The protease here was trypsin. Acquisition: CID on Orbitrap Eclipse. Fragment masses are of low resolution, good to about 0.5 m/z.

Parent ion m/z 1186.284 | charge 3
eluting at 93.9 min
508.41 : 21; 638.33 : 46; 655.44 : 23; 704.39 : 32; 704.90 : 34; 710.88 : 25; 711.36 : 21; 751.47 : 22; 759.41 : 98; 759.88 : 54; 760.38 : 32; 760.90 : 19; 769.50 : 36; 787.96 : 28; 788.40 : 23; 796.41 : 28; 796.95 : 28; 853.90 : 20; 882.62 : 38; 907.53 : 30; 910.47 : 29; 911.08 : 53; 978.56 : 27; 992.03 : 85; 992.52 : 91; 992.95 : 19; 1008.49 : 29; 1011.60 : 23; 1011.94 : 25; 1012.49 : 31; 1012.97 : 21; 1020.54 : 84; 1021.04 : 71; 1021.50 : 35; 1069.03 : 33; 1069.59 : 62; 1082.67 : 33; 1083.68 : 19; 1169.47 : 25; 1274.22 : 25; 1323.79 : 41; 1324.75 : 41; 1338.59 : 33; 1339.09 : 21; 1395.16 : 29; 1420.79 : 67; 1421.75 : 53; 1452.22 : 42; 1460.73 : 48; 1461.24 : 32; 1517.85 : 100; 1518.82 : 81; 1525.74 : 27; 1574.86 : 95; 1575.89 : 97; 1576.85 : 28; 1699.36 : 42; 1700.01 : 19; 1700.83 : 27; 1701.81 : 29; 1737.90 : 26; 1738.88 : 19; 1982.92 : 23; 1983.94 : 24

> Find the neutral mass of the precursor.
From (m/z − 1.00728) × 3 we get 3555.830 Da.

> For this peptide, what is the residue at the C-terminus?
Lysine, i.e. K.

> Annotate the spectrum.
508.41 = y2+ +GK(+304.21); 655.44 = y3+ +F; 769.50 = y4+ +N; 882.62 = y5+ +L; 1011.60 = y6+ +E; 1082.67 = y7+ +A; 1323.79 = y10+ +PGS; 1420.79 = y11+ +P; 710.88 = y11++; 1517.85 = y12+ +P; 759.41 = y12++; 1574.86 = y13+ +G; 787.96 = y13++; 1737.90 = y14+ +Y; 1460.73 = y25++; 1012.49 = y26+++ +D; 638.33 = b3+ +(+304.21)-AFD; 751.47 = b4+ +L; 907.53 = b6+ +GV; 1008.49 = b7+ +T; 704.39 = b10++ +HFD; 796.41 = b12++ +LA; 853.90 = b13++ +N; 910.47 = b14++ +N; 1982.92 = b15+ +Y; 992.03 = b15++; 1020.54 = b16++ +G; 1069.03 = b17++ +P; 1338.59 = b23++; 1452.22 = b25++ +LN; 1525.74 = b26++ +F; 1083.68 = y7+ 13C; 1324.75 = y10+ 13C; 1421.75 = y11+ 13C; 1518.82 = y12+ 13C; 1575.89 = y13+ 13C; 1738.88 = y14+ 13C; 1983.94 = b15+ 13C

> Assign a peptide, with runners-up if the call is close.
  (+304.21)-AFDLGVTHFDLANNYGPPPGSAELNFGK(+304.21) (very high)

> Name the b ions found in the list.
b3, b4, b6, b7, b10, b12, b13, b14, b15, b16, b17, b23, b25 and b26.

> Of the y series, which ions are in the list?
y2, y3, y4, y5, y6, y7, y10, y11, y12, y13, y14, y25 and y26.

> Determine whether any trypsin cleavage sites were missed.
It has none.